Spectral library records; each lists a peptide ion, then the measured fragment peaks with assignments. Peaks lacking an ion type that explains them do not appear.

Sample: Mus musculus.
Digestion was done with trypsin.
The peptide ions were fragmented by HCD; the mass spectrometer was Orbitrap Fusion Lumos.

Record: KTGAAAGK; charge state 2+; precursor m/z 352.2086
  129.102  100% y1-18
  130.086  18% y1-17
  147.113  22% y1
  186.123  16% y2-18
  200.103  7% GAA internal
  204.134  34% y2
  230.113  12% TGA internal
  271.140  5% GAAA internal
  275.171  27% y3
  301.150  13% TGAA internal
  343.695  5% parent-17^2
  346.208  15% y4
  417.246  6% y5
  474.267  36% y6
  557.304  7% b7
  575.315  61% y7
Chance of being right: 0.99

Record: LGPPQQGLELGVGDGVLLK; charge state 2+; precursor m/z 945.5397
  129.102  4% y1-18
  147.113  5% y1
  260.197  5% y2
  373.281  4% y3
  493.277  3% b5
  529.372  7% y5
  621.336  5% b6
  701.421  6% y7
  811.955  5% y16^2
  857.510  10% y9
  860.487  100% y17^2
  888.996  3% y18^2
  889.500  4% y18^2 iso1
  920.487  3% b9
  970.593  7% y10
  1099.636  6% y11
  1269.742  14% y13
  1397.799  4% y14
  1622.912  12% y16
Chance of being right: 0.99